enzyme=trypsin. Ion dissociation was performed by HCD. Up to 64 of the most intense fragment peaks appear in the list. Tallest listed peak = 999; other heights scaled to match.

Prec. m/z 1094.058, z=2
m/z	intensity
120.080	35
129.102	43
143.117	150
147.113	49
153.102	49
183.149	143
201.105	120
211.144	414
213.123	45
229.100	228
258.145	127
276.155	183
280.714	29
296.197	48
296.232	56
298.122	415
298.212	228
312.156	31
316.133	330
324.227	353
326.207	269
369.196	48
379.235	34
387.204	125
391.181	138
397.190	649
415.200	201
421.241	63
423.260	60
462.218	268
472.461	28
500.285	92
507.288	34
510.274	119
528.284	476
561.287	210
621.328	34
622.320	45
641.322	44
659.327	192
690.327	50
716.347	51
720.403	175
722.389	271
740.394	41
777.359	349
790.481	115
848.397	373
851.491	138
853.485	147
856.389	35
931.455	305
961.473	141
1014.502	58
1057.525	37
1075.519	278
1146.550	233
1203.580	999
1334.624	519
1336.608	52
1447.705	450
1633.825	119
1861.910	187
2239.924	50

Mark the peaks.
- 147.113: y1 +K
- 276.155: y2 +E
- 391.181: y3 +D
- 462.218: y4 +A
- 561.287: y5 +V
- 690.327: y6 +E
- 777.359: y7 +S
- 848.397: y8 +A
- 961.473: y9 +I
- 1075.519: y10 +N
- 1146.550: y11 +A
- 1203.580: y12 +G
- 1334.624: y13 +M
- 1447.705: y14 +L
- 1633.825: y16 +SV
- 1861.910: y18 +PM
- 931.455: y18^2+
- 213.123: b2 +[Acetyl]-LG
- 326.207: b3 +I
- 423.260: b4 +P
- 641.322: b6 +MS
- 740.394: b7 +V
- 853.485: b8 +L
- 129.102: y1-H2O
- 258.145: y2-H2O
- 1057.525: y10-H2O
- 722.389: b7-H2O
- 298.212: a3
- 183.149: internal IP-CO
- 201.105: internal PM-CO
- 211.144: internal IP
- 229.100: internal PM
- 298.122: internal PMS-H2O
- 316.133: internal PMS
- 415.200: internal PMSV
- 528.284: internal PMSVL
- 659.327: internal PMSVLM

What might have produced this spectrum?
[Acetyl]-LGIPMSVLMGANIASEVADEK - 0.99

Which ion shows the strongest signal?
For m/z 1203.580, the assignment is y12: the last 12 residues (GANIASEVADEK), charge 1+.

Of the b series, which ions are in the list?
b2, b3, b4, b6, b7 and b8.